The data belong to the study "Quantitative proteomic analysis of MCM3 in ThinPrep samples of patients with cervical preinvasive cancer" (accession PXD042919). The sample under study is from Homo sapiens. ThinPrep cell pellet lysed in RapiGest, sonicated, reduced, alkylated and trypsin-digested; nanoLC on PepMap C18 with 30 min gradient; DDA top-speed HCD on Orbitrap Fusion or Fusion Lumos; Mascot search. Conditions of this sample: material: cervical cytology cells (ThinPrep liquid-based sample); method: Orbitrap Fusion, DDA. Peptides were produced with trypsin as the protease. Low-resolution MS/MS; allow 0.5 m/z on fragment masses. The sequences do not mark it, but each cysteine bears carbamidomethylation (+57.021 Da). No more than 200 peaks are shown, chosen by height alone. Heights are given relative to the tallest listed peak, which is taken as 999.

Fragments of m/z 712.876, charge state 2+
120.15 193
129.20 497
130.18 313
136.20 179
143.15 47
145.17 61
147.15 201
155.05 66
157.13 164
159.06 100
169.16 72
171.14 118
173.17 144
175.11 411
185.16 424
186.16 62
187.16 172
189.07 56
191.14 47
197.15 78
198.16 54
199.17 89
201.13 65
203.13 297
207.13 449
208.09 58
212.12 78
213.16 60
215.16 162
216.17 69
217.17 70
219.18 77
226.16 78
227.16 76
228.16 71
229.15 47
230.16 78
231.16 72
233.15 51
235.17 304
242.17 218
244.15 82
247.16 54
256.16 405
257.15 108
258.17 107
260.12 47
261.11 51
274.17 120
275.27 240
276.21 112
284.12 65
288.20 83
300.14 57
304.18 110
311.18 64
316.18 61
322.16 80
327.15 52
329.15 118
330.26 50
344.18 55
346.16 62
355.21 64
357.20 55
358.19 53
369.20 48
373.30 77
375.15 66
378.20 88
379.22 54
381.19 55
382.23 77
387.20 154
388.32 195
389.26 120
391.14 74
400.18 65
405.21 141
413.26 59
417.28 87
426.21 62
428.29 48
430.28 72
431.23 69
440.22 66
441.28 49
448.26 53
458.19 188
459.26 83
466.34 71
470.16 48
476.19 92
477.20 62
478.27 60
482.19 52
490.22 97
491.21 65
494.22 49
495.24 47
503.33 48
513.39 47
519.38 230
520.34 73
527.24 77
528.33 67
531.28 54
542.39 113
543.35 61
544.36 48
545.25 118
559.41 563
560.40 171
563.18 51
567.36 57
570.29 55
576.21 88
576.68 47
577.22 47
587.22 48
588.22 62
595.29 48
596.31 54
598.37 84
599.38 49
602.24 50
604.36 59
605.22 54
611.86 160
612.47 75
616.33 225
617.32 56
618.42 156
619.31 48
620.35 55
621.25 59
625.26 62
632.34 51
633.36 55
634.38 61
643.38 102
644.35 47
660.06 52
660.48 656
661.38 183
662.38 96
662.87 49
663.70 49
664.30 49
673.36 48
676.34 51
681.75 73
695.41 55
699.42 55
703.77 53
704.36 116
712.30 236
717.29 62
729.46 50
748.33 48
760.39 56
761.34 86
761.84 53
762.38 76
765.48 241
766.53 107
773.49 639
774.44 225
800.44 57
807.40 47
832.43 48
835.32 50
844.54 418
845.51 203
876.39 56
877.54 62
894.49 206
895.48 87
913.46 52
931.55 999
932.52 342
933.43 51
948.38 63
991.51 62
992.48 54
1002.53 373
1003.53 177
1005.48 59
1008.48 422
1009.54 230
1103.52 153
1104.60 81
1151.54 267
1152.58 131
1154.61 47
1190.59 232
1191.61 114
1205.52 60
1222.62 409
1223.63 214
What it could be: {"TTAE(+14.02)NEFVMLKK": 0.90}
Mods: methylation on E4 | Molecular formula: C63H105N15O20S | Calculated monoisotopic mass: 1423.7381 Da | Matched intensity: 26% | Bonds covered: 10 of 11 | Measured neutral mass: 1423.737 Da | Order taken from the database: none
Fragment ions:
129.20,y1-H2O
185.16,b2-H2O
1008.48,y8
175.11,a2
1222.62,y10
256.16,b3-H2O
203.13,b2
1151.54,y9
765.48,y6
275.27,y2
519.38,y4
1009.54,y8 iso1
1223.63,y10 iso1
894.49,y7
147.15,y1
388.32,y3
120.15,imm(F)
611.86,y10++
618.42,y5
1152.58,y9 iso1
274.17,b3
766.53,y6 iso1
895.48,y7 iso1
417.28,b4
520.34,y4 iso1
877.54,y7-NH3
991.51,y8-NH3
531.28,b5
619.31,y5 iso1
807.40,b7